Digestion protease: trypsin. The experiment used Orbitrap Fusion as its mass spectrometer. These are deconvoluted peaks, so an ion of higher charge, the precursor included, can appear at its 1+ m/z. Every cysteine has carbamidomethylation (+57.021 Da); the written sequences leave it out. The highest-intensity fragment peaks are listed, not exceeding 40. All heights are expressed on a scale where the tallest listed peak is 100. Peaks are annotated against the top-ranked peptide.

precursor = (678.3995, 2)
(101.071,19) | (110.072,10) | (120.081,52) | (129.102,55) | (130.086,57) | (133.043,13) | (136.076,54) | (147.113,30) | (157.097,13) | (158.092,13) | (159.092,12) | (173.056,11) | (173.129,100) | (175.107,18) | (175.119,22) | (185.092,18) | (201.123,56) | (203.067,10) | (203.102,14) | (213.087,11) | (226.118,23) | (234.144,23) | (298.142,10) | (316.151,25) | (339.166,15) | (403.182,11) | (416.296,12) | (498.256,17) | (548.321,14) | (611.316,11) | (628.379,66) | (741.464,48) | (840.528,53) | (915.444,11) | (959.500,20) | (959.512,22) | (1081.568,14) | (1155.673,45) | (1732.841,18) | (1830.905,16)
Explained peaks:
ion	m/z
y1 +R	175.12
y3 +LK	416.30
y5 +PD	628.38
y6 +L	741.46
y7 +V	840.53
y10 +DSL	1155.67
b2 +TV	201.12
b3 +D	316.15
b4 +S	403.18
y1-NH3	158.09
b3-H2O	298.14
b5-H2O	498.26
a2	173.13
internal PD-CO	185.09
internal DS	203.07
internal PD	213.09
Match: TVDSLVLPDLKR
Match probability: 99%
Monoisotopic mass: 1354.7820 Da
Explained intensity: 49%
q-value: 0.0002
Precursor neutral mass: 1354.784 Da